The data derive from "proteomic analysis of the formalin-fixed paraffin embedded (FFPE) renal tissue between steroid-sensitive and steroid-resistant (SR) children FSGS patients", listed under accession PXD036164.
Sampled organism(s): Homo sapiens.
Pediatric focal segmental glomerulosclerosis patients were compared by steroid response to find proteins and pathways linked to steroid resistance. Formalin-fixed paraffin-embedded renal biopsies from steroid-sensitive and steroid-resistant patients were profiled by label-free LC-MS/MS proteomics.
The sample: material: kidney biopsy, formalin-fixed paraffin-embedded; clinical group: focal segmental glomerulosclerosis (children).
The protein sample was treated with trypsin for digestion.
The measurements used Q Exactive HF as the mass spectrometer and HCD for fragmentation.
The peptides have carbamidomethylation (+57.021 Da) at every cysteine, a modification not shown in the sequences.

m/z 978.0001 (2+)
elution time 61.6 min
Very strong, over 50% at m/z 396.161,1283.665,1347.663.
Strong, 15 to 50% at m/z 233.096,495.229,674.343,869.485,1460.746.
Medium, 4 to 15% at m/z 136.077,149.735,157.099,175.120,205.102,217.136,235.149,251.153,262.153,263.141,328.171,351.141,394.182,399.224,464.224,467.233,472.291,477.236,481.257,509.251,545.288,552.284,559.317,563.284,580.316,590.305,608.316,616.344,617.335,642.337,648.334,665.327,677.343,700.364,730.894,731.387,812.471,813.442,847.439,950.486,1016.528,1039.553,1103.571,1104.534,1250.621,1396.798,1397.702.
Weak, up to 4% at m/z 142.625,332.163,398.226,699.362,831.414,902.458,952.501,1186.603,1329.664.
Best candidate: TMYVLPFSM[+15.9949]GPVGSPLSR
Confidence: firm, 99%
PTMs: oxidation on M9 | Molecular formula: C88H139N21O25S2 | Precursor mass error: +8.4 ppm | Share of listed intensity explained: 66% | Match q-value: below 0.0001 | Protein match: Phosphoenolpyruvate carboxykinase [GTP], mitochondrial (PCK2, Q16822) | Protein positions: 156-173 | Neutral mass: 1953.986 Da
Fragment ions:
  175.120 y(1)
  262.153 y(2)
  472.291 y(4)
  559.317 y(5)
  616.344 y(6)
  812.471 y(8)
  869.485 y(9)
  1016.528 y(10)
  1103.571 y(11)
  552.284 y(11)++
  1250.621 y(12)
  1347.663 y(13)
  674.343 y(13)++
  1460.746 y(14)
  730.894 y(14)++
  233.096 b(2)
  396.161 b(3)
  495.229 b(4)
  608.316 b(5)
  1039.553 y(11)-CH4SO
  1329.664 y(13)-H2O
  665.327 y(13)-H2O++
  590.305 b(5)-H2O
  205.102 a(2)
  467.233 a(4)
  580.316 a(5)
  157.099 internal VG
  263.141 internal YV
  332.163 internal PFS
  394.182 internal MYV
  136.077 Imm-Y